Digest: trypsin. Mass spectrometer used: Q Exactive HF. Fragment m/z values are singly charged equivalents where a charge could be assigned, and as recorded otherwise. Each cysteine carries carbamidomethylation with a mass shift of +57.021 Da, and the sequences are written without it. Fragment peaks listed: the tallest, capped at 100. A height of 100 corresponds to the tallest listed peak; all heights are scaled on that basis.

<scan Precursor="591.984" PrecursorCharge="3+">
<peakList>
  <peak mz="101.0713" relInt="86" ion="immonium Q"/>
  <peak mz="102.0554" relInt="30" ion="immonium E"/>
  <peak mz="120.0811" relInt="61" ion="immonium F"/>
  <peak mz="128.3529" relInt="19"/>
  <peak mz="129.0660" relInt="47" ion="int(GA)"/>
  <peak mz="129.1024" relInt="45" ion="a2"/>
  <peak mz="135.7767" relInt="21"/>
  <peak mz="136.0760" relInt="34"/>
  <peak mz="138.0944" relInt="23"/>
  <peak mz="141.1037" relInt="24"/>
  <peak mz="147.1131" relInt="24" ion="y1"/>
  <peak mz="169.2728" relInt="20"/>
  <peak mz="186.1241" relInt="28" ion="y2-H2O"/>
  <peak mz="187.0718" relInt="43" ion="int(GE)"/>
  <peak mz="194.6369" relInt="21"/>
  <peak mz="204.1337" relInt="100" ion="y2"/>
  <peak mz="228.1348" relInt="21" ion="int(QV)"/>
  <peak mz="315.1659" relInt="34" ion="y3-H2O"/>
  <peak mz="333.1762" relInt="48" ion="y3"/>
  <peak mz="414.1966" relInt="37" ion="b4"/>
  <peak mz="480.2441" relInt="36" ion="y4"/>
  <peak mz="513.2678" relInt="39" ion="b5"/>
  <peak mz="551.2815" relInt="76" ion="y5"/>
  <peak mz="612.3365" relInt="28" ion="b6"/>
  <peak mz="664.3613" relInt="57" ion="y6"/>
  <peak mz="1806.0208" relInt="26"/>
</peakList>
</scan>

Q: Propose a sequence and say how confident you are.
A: VGEQVVEGAQLLAFEGK
Match probability: 99%